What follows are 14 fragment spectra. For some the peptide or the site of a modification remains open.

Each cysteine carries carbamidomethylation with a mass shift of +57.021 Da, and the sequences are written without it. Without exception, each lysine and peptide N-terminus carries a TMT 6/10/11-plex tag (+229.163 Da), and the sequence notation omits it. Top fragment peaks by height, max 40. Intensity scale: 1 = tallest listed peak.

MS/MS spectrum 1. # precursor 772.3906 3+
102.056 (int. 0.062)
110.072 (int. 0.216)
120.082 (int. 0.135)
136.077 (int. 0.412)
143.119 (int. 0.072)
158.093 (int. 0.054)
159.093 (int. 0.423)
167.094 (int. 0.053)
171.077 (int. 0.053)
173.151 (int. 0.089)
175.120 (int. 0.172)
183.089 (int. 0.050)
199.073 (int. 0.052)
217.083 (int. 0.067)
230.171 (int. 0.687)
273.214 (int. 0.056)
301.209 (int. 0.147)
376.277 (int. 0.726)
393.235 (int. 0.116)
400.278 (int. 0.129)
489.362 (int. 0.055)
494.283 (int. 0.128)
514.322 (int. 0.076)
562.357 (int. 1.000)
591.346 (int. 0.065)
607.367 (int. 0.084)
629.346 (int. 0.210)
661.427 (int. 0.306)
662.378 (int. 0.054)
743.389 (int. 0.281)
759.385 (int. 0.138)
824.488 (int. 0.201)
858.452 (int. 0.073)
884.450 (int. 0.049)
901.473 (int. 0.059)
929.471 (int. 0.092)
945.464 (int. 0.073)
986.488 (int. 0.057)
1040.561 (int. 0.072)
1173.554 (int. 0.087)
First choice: not identified

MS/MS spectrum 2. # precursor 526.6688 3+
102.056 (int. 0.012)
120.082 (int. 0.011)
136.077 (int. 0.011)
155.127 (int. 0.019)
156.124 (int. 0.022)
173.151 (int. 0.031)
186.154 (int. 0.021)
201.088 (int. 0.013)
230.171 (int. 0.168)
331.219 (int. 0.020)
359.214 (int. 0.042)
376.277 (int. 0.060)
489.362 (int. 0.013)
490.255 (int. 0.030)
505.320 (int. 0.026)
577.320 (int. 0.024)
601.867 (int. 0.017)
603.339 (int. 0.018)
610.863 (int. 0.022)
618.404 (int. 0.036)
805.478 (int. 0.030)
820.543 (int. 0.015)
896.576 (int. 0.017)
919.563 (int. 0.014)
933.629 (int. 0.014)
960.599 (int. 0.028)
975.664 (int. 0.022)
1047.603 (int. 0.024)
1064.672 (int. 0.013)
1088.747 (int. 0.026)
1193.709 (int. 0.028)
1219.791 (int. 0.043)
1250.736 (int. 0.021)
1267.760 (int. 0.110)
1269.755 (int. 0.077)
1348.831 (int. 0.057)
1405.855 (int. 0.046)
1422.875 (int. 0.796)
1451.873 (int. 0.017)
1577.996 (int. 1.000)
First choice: EMLKLEK (probable)
Assignments:
| m/z | ion |
|---|---|
| 102.06 | imm(E) |
| 230.17 | intact tag |
| 331.22 | a1 |
| 359.21 | b1 |
| 376.28 | y1 |
| 490.26 | b2 |
| 505.32 | y2 |
| 601.87 | b6^2+ |
| 603.34 | b3 |
| 618.40 | y3 |
| 960.60 | b4 |
| 975.66 | y4 |
| 1088.75 | y5 |
| 1219.79 | y6 |
| 1578.00 | precursor |

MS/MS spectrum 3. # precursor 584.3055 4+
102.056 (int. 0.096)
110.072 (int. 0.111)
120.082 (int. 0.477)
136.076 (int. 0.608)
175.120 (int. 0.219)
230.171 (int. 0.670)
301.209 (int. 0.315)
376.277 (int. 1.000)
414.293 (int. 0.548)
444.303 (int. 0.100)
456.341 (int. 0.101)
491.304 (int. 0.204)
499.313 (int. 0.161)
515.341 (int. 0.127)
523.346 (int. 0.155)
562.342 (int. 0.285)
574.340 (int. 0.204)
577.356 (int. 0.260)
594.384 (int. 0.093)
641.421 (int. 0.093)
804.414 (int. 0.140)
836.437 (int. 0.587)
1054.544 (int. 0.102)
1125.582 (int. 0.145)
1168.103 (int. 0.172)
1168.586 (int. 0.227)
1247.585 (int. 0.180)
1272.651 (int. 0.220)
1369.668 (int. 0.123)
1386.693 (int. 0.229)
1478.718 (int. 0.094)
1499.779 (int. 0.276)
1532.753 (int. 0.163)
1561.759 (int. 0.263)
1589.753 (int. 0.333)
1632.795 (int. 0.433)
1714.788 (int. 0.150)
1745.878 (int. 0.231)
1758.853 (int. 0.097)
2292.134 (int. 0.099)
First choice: unassigned

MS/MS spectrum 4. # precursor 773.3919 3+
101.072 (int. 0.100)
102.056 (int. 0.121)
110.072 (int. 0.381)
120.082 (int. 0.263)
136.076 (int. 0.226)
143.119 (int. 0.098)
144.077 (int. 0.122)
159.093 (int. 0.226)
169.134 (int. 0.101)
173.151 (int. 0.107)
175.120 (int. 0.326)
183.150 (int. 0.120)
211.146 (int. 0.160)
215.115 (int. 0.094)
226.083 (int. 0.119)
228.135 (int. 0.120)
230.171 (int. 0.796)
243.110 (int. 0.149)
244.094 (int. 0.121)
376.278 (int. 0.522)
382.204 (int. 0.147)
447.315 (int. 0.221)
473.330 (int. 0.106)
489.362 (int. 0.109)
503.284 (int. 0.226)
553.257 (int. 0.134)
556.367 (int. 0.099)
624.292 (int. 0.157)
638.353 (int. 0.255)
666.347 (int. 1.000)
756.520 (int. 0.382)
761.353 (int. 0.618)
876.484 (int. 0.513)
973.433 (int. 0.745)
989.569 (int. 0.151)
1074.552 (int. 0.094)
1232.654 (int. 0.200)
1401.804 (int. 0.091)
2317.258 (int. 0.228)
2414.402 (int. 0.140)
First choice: no reliable match

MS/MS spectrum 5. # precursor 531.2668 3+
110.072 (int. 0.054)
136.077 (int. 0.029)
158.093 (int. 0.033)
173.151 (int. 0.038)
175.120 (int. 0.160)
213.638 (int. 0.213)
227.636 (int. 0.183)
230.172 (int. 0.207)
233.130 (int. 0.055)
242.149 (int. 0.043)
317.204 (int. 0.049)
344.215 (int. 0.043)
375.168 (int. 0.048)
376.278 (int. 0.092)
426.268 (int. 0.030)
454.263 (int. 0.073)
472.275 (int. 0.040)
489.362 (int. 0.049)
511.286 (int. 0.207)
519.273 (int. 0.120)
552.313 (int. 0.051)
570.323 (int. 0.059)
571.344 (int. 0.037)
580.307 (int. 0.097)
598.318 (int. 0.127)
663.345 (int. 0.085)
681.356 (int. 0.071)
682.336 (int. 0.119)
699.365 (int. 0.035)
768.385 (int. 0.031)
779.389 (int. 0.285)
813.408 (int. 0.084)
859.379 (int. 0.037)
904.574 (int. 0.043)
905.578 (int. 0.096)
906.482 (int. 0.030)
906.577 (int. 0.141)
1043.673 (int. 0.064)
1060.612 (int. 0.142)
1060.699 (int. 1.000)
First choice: SHGSTNPYNMVR (secure)
Assignments:
| m/z | ion |
|---|---|
| 110.07 | imm(H) |
| 136.08 | imm(Y) |
| 158.09 | y1-17 |
| 175.12 | y1 |
| 227.64 | b2^2+ |
| 230.17 | intact tag |
| 317.20 | b1 |
| 375.17 | NPY internal |
| 426.27 | a2 |
| 454.26 | b2 |
| 511.29 | b3 |
| 519.27 | y4 |
| 570.32 | a4 |
| 580.31 | b4-18 |
| 598.32 | b4 |
| 681.36 | b5-18 |
| 682.34 | y5 |
| 699.37 | b5 |
| 779.39 | y6 |
| 813.41 | b6 |

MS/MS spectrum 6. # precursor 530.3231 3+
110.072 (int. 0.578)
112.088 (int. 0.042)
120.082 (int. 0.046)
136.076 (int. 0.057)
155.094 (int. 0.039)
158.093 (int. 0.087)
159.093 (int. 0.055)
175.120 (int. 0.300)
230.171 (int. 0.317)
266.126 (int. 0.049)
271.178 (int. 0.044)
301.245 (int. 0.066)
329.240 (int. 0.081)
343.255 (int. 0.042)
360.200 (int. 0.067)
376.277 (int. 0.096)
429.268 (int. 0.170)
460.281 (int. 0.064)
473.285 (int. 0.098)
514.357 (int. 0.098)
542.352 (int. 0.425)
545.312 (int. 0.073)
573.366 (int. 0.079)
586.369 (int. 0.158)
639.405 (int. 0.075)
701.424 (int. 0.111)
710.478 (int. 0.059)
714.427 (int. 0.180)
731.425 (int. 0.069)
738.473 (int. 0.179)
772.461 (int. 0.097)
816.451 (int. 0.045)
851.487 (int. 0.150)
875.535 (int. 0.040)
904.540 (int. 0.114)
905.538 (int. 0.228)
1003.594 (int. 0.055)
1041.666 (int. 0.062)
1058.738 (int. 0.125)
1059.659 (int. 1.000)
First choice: AAGLPVHQLLGGAR (secure)
Assignments:
| m/z | ion |
|---|---|
| 110.07 | imm(H) |
| 112.09 | imm(R-17) |
| 158.09 | y1-17 |
| 175.12 | y1 |
| 230.17 | intact tag |
| 266.13 | HQ internal |
| 360.20 | y4 |
| 429.27 | b3 |
| 473.29 | y5 |
| 514.36 | a4 |
| 542.35 | b4 |
| 586.37 | y6 |
| 639.41 | b5 |
| 710.48 | a6 |
| 714.43 | y7 |
| 738.47 | b6 |
| 851.49 | y8 |
| 875.54 | b7 |
| 1003.59 | b8 |

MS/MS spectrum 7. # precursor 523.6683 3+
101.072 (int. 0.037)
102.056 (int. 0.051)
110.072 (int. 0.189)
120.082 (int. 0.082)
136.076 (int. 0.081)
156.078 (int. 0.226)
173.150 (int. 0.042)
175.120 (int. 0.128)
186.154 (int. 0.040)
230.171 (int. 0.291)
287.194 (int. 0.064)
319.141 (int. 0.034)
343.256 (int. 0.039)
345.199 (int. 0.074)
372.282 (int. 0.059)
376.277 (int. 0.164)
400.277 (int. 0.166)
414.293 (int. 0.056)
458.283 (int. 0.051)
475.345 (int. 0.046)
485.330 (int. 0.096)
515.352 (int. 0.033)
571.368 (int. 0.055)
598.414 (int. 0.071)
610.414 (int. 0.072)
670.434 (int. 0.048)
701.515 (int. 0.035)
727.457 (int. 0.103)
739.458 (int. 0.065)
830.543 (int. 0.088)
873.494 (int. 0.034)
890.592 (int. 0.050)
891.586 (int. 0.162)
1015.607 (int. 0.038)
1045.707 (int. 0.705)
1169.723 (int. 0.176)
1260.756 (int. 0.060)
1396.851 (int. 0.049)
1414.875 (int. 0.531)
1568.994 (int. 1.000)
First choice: GLPLEQAVKR (favoured)
Assignments:
| m/z | ion |
|---|---|
| 101.07 | imm(Q) |
| 102.06 | imm(E) |
| 175.12 | y1 |
| 230.17 | intact tag |
| 287.19 | b1 |
| 372.28 | a2 |
| 400.28 | b2 |
| 515.35 | y2-17 |
| 610.41 | b4 |
| 739.46 | b5 |
| 830.54 | y5 |
| 1169.72 | y8 |
| 1568.99 | precursor |

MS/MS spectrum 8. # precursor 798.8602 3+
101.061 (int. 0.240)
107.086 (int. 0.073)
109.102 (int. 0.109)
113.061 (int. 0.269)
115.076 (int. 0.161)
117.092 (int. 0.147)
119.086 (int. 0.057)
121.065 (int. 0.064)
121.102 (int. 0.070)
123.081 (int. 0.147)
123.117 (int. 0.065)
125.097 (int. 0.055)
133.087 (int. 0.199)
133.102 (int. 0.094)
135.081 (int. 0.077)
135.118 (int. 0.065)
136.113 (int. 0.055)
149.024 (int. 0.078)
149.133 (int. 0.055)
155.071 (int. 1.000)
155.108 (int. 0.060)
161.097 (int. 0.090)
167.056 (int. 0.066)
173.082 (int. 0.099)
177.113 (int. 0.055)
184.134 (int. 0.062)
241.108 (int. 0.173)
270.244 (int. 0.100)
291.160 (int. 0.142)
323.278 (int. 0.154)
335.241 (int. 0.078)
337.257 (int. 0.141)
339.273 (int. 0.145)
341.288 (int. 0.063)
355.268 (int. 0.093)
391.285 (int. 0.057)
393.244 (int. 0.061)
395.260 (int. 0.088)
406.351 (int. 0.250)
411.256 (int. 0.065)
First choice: none found

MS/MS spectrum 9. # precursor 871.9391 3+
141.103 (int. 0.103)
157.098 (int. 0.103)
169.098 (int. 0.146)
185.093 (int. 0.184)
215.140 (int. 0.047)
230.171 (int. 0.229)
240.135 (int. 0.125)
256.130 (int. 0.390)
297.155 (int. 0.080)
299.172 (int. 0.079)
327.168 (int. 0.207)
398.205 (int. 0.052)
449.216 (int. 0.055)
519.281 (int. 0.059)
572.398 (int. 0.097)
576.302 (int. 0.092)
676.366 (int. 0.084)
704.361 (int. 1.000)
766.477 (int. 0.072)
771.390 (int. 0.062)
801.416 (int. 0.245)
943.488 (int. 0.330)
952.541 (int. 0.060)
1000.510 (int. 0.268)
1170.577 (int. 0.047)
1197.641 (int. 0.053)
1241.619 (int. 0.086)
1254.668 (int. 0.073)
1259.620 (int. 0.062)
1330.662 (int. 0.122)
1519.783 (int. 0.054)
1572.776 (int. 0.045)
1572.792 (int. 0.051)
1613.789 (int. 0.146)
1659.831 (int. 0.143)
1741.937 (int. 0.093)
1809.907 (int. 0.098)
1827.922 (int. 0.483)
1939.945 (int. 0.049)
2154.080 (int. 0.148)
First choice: unidentified

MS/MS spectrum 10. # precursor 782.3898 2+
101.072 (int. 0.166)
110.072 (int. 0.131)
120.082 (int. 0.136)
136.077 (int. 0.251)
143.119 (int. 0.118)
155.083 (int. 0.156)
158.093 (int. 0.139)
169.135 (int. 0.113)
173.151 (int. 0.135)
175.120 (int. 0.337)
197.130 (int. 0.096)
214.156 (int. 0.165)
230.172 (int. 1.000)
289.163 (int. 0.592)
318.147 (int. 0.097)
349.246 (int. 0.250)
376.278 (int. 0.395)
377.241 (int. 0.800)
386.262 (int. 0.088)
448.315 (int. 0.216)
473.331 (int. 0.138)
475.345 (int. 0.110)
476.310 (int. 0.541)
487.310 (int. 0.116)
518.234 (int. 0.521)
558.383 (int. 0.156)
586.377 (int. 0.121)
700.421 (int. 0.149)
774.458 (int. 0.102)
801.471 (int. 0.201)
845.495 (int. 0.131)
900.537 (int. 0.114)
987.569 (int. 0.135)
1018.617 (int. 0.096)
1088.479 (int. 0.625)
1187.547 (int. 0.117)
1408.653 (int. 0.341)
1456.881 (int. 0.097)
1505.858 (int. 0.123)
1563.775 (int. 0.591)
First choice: FVPFGGPDGGDGGR (favoured)
Assignments:
| m/z | ion |
|---|---|
| 120.08 | imm(F) |
| 155.08 | GP internal |
| 158.09 | y1-17 |
| 169.14 | VP-28 internal |
| 175.12 | y1 |
| 197.13 | VP internal |
| 230.17 | intact tag |
| 289.16 | y3 |
| 349.25 | a1 |
| 377.24 | b1 |
| 448.32 | a2 |
| 476.31 | b2 |
| 518.23 | y6 |
| 1088.48 | y12 |
| 1187.55 | y13 |
| 1563.78 | precursor |

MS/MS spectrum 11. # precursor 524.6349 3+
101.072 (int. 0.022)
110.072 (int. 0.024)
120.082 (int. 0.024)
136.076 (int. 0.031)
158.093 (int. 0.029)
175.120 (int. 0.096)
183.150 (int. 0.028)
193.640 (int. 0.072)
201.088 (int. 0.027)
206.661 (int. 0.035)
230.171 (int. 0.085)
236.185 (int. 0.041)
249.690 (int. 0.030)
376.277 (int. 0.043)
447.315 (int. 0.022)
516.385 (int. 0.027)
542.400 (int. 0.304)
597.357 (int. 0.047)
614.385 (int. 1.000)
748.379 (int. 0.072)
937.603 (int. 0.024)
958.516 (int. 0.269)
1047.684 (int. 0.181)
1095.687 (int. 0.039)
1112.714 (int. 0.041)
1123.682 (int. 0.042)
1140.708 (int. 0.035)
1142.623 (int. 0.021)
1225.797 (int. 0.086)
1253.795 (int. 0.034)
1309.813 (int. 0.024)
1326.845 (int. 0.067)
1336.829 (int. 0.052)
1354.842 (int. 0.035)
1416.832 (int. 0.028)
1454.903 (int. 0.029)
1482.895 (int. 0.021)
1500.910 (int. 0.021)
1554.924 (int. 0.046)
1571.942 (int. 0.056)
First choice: RIDPIGTCVGVR (favoured)
Assignments:
| m/z | ion |
|---|---|
| 158.09 | y1-17 |
| 175.12 | y1 |
| 193.64 | b1^2+ |
| 230.17 | intact tag |
| 597.36 | b3-17 |
| 614.39 | b3 |
| 748.38 | y7 |
| 958.52 | y9 |
| 1142.62 | b8 |

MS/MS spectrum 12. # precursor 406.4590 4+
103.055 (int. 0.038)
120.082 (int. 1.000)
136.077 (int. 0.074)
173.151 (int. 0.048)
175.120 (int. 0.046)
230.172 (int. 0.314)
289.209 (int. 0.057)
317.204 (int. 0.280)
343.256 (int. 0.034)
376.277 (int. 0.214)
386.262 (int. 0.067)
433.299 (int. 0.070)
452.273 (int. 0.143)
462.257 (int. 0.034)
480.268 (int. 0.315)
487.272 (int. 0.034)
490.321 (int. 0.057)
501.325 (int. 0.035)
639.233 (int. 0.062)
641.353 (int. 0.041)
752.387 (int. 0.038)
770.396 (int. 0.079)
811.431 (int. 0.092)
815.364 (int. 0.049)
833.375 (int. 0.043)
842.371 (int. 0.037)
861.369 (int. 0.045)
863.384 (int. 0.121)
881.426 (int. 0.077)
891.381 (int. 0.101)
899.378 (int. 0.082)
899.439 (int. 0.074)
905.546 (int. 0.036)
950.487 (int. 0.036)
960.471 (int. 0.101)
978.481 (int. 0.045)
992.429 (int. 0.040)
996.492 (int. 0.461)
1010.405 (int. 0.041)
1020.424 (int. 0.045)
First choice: unknown

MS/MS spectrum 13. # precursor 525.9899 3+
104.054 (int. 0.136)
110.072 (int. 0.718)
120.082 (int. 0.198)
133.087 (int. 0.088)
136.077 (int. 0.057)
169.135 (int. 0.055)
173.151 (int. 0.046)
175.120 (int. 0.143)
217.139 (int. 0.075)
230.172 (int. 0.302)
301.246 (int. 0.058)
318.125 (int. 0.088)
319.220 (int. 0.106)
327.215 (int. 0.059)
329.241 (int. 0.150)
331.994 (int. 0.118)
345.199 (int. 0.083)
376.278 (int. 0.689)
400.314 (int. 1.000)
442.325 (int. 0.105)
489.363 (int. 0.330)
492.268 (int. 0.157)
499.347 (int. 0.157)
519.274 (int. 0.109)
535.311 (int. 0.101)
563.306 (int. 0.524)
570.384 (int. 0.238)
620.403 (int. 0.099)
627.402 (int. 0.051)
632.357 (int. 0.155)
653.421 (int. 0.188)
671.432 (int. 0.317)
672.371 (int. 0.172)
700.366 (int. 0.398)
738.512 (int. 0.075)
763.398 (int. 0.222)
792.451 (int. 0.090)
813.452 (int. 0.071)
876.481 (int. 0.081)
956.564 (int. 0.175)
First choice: VLGATLGDMIK (secure)
Assignments:
| m/z | ion |
|---|---|
| 104.05 | imm(M) |
| 230.17 | intact tag |
| 301.25 | a1 |
| 329.24 | b1 |
| 376.28 | y1 |
| 442.33 | b2 |
| 489.36 | y2 |
| 499.35 | b3 |
| 570.38 | b4 |
| 620.40 | y3 |
| 653.42 | b5-18 |
| 671.43 | b5 |
| 792.45 | y5 |
| 956.56 | b8 |

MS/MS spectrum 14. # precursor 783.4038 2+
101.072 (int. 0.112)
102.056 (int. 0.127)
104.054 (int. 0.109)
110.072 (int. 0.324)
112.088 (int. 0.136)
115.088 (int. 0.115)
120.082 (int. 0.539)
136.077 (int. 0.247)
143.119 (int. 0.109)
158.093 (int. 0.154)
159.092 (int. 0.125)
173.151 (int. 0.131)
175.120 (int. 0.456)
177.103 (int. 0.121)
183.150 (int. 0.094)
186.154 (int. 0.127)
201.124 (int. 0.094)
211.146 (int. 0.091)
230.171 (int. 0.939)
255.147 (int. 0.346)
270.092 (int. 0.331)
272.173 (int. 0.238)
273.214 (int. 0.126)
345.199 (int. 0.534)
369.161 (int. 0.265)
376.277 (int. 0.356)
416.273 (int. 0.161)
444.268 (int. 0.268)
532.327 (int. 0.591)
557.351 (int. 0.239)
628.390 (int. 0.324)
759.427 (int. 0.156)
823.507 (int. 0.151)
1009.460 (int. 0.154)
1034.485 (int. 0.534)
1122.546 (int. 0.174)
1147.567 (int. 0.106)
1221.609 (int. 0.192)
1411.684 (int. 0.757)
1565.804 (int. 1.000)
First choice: DVLAMCDLFPR (secure)
Assignments:
| m/z | ion |
|---|---|
| 104.05 | imm(M) |
| 112.09 | imm(R-17) |
| 120.08 | imm(F) |
| 158.09 | y1-17 |
| 175.12 | y1 |
| 230.17 | intact tag |
| 255.15 | y2-17 |
| 272.17 | y2 |
| 345.20 | b1 |
| 416.27 | a2 |
| 444.27 | b2 |
| 532.33 | y4 |
| 557.35 | b3 |
| 628.39 | b4 |
| 759.43 | b5 |
| 1009.46 | y8 |
| 1034.49 | b7 |
| 1122.55 | y9 |
| 1147.57 | b8 |
| 1221.61 | y10 |
| 1565.80 | precursor |

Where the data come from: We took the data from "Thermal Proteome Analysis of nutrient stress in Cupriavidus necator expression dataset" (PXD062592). Biological source: Cupriavidus necator H16. The sample was digested using trypsin. Instrument = Q Exactive. Fragments with a clear isotope pattern were recalculated as singly charged ions.